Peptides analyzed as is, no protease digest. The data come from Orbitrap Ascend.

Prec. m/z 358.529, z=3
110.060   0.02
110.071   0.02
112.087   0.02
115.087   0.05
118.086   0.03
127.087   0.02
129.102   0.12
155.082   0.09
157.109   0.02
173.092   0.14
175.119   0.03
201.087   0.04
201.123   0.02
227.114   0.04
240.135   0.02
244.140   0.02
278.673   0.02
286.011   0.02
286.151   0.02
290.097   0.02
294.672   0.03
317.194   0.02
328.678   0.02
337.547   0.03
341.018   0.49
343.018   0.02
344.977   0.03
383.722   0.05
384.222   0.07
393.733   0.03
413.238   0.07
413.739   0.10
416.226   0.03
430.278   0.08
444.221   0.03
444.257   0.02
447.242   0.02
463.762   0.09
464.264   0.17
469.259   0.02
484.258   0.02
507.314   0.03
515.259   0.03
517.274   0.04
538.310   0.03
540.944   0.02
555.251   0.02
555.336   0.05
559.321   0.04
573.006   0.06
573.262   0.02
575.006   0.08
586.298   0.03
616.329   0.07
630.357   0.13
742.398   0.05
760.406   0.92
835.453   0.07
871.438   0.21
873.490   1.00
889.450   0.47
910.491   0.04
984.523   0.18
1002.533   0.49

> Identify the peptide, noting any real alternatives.
AESRAEAARI
ID confidence: firm
Alternatives: n/a

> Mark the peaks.
imm R-NH3 at 112.087, a2 at 173.092, b2 at 201.087, y7++ at 393.733, a4 at 416.226, y4 at 430.278, b4 at 444.221, b5 at 515.259, y5 at 559.321, y6 at 630.357, y8 at 873.490, y9-H2O at 984.523, y9 at 1002.533

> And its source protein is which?
Major vault protein (MVP, Q14764), residues 726 to 735.